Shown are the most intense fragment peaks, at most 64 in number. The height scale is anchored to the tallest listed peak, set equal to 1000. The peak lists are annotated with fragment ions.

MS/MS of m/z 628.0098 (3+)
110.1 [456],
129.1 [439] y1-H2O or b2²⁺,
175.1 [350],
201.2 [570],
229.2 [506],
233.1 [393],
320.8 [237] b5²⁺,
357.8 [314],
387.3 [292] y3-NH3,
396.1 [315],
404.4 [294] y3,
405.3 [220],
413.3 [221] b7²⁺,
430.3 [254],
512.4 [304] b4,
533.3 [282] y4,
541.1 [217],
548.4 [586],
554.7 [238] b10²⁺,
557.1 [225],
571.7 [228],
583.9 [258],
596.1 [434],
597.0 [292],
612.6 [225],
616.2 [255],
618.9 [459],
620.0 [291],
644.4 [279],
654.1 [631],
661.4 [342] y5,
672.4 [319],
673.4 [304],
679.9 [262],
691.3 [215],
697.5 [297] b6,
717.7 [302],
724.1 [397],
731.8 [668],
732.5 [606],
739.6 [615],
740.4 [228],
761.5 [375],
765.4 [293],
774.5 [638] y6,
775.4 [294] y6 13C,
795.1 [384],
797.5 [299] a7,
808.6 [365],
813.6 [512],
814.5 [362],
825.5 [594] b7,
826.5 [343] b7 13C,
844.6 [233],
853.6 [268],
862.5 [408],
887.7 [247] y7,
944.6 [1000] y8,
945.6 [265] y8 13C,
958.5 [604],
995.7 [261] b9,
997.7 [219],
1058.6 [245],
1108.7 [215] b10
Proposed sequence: VRQQQGQLGLLQEQEK (99%)
Mods: none; Chemical formula: C79H136N26O27; Error: +0.4 ppm; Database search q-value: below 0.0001; Protein's organism: Toxoplasma gondii; Order not shown by the fragments: V1-Q4, Q14-K16

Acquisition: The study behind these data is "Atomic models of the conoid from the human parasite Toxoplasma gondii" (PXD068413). The sample was prepared from Toxoplasma gondii. Proteins were proteolysed with trypsin. Spectrometer: Orbitrap Eclipse. MS2 resolution: low (0.5 m/z tolerance).